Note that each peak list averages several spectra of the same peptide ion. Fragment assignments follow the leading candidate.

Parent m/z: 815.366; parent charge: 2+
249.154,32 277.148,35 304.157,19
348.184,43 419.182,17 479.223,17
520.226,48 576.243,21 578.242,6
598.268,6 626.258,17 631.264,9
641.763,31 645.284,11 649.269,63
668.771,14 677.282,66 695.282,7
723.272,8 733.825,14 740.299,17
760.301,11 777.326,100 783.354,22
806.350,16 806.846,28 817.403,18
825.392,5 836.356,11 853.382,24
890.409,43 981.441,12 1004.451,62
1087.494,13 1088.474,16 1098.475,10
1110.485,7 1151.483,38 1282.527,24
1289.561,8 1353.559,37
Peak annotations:
y6: 777.326
y11^2+: 677.282
y5: 649.269
y8: 1004.451
y4: 520.226
b3: 348.184
y7: 890.409
y9: 1151.483
y11: 1353.559
b2: 277.148
a2: 249.154
y10^2+: 641.763
prec-NH3^2+: 806.846
b7: 853.382
y10: 1282.527
prec-CH4SO^2+: 783.354
y9^2+: 576.243
y2: 304.157
y3: 419.182
b6: 740.299
b5: 626.258
b4: 479.223
prec-H2O^2+: 806.350
y12^2+: 733.825
y11-NH3^2+: 668.771
y9-CH4SO: 1087.494
b8: 981.441
y11-CH4SO^2+: 645.284
b7-NH3: 836.356
y6-NH3: 760.301
y5-H2O: 631.264
b6-NH3: 723.272
y11-CH4SO: 1289.561
b9: 1110.485
a5: 598.268
a7: 825.392
Likeliest peptide: YIAMM[Oxidation]NLQETDER, 99%
Chemical formula: C67H108N18O25S2; Theoretical neutral mass: 1628.7174 Da; Bonds covered: 11 of 12; Protein: NADP-dependent malic enzyme, chloroplastic (MOD1, P16243); Location: 154-166; Organism: Zea mays

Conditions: organism=Zea mays. Peptide fragmentation: CID.